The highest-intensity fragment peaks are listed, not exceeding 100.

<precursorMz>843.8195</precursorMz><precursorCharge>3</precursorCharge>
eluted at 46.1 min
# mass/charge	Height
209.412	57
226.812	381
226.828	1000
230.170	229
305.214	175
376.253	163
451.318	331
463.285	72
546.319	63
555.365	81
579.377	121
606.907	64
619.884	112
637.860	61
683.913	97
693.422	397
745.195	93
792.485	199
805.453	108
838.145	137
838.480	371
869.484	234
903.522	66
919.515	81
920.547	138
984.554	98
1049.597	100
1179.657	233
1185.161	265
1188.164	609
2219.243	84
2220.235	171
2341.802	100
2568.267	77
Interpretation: (tmtpro)-ASTLK(tmtpro)EQNEQVNQK(tmtpro)
Est. probability: 99%
Modifications: a TMTpro tag on the N-terminus, a TMTpro tag on K5 and a TMTpro tag on K14
Calculated mass: 2528.4380 Da
Matched intensity: 45%
Bonds covered: 11 of 13
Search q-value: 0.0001
From protein: Uncharacterized protein (Bd1473, Q6MMZ6)
Position in protein: 158-171
Taxon: Bdellovibrio bacteriovorus
Stretches of unproven order: T3-K5
Peak identities:
| m/z | ion |
|---|---|
| 305.214 | cleaved tag |
| 376.253 | b1 |
| 451.318 | y1 |
| 463.285 | b2 |
| 546.319 | b3-H2O |
| 555.365 | b5²⁺ |
| 579.377 | y2 |
| 619.884 | b6²⁺ |
| 683.913 | b7²⁺ |
| 693.422 | y3 |
| 792.485 | y4 |
| 805.453 | b9²⁺ |
| 838.145 | parent-NH3³⁺ |
| 838.480 | parent-NH3³⁺ isotope |
| 869.484 | b10²⁺ |
| 903.522 | y5-NH3 |
| 920.547 | y5 |
| 1049.597 | y6 |

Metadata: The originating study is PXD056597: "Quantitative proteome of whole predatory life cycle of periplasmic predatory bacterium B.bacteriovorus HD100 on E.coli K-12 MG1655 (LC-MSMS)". The specimen is from Bdellovibrio bacteriovorus HD100. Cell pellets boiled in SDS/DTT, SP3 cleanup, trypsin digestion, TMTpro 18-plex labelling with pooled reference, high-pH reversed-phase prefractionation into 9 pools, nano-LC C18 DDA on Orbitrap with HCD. Sample details: strain: HD100 and K-12 MG1655; material: cell pellet; genotype: wild type; medium: Ca/HEPES buffer. The sample was digested using trypsin. Analysis was carried out on Orbitrap Fusion Lumos.